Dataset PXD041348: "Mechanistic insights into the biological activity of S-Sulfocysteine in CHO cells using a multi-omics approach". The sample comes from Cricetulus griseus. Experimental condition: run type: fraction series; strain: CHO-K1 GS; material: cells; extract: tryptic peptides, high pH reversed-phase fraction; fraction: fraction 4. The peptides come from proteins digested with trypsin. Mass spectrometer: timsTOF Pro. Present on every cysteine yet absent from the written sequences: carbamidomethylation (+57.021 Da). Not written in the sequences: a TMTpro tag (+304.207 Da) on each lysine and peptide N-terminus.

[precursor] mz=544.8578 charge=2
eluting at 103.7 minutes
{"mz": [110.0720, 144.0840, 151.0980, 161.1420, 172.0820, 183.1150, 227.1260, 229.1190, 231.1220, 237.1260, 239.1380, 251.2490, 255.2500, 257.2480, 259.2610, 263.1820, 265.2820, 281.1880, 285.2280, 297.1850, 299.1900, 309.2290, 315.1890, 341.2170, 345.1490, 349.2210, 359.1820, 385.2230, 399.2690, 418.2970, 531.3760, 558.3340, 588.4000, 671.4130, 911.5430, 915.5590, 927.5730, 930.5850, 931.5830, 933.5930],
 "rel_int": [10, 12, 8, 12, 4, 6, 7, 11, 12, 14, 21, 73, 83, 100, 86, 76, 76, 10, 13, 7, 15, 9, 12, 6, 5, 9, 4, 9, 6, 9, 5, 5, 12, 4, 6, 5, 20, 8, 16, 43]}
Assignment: LLGVNIR, probability 90%
Modifications: only the fixed ones
Elemental formula: C43[13C]7H90N12[15N]2O12
Calculated monoisotopic mass: 1087.7038 Da
Intensity explained: 5%
Backbone bonds with an ion: 3 of 6
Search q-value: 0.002
Precursor neutral mass: 1087.701 Da
Order not fixed by the main ion series: V4-R7
Fragment annotation: y5 at 558.3340 | y6 at 671.4130 | b1 at 418.2970 | b2 at 531.3760 | b3 at 588.4000 | y3-NH3 at 385.2230